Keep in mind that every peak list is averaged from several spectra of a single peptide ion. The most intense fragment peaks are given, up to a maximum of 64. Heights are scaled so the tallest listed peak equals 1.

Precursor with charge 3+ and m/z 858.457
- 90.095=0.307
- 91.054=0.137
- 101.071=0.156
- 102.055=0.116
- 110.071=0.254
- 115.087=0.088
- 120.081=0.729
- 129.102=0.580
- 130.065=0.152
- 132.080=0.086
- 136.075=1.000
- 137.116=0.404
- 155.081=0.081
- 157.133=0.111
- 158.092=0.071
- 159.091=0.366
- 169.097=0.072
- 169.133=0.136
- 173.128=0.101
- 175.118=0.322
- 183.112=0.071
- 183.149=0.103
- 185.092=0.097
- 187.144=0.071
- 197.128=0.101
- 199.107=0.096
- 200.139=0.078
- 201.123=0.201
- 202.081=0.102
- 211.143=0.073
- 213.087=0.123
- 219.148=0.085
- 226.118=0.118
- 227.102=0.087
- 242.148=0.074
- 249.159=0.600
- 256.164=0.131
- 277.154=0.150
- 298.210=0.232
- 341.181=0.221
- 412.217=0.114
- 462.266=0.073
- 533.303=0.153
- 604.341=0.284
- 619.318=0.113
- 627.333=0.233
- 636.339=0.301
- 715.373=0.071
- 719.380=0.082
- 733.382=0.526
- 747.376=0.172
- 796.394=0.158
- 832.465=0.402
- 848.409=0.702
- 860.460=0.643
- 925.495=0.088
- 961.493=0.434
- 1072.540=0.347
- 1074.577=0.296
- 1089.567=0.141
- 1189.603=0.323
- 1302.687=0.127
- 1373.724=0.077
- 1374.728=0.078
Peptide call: YIADRQLPDKAIDLIDEAASSIR, 0.99
PTMs: none; Molecular formula: C112H185N31O38; Bonds covered: 16 of 22; Stretches of unproven order: Y1-I2, A3-R5, P8-D9, S20-I22
Annotated peaks: imm Q at 101.071; imm E at 102.055; imm Y at 136.075; y1-NH3 at 158.092; internal SI-CO at 173.128; y1 at 175.118; internal SI-H2O at 183.112; internal LP-CO at 183.149; internal PD-CO at 185.092; internal KA at 200.139; internal SI at 201.123; internal LP at 211.143; internal PD at 213.087; internal QL at 242.148; a2 at 249.159; b2 at 277.154; internal PDK at 341.181; internal PDKA at 412.217; y4 at 462.266; y5 at 533.303; y6 at 604.341; b5 at 619.318; b11-H2O(2+) at 627.333; b11(2+) at 636.339; y7-H2O at 715.373; a6 at 719.380; y7 at 733.382; b6 at 747.376; a7 at 832.465; y8 at 848.409; b7 at 860.460; y9 at 961.493; b9 at 1072.540; y10 at 1074.577; y11 at 1189.603; y12 at 1302.687; y13 at 1373.724; y13 M+1 at 1374.728

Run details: Derived from Escherichia coli. Precursor fragmentation: HCD.